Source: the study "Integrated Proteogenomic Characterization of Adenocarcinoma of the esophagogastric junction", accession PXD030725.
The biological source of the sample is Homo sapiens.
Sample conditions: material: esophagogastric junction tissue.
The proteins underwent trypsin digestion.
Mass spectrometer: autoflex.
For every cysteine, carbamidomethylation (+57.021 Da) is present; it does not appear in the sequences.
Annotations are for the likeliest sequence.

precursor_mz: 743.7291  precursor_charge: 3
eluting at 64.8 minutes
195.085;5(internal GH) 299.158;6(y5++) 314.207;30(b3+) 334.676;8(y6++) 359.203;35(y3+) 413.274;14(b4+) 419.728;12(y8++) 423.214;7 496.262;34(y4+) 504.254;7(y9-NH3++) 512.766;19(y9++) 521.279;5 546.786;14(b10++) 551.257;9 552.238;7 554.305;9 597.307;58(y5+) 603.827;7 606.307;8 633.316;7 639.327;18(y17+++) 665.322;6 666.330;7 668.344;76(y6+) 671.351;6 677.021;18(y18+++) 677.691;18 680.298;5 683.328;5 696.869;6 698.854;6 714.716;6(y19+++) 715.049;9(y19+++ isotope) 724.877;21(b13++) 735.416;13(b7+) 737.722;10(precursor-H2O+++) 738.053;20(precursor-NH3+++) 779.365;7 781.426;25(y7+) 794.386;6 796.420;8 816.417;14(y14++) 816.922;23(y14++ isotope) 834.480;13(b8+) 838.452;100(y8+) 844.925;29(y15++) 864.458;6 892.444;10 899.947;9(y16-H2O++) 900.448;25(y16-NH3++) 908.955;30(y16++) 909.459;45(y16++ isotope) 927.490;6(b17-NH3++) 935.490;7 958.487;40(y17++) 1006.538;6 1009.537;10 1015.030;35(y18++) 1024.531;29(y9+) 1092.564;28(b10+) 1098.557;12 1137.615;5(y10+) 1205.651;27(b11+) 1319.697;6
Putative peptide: SLLVQGHVEELWGLATHPSR
Conf.: confident
Modifications: none; Formula: C100H157N29O29; Monoisotopic mass: 2228.1702 Da; Mass error: -2.1 ppm; Intensity explained: 82%; Bond coverage: 16 of 19; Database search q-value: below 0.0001; From protein: Echinoderm microtubule-associated protein-like 2 (EML2, O95834); Location: 370-389; Species: Homo sapiens; Measured neutral mass: 2228.165 Da; Termini: one end was not made by the enzyme; Residues the ladder does not order: P18-R20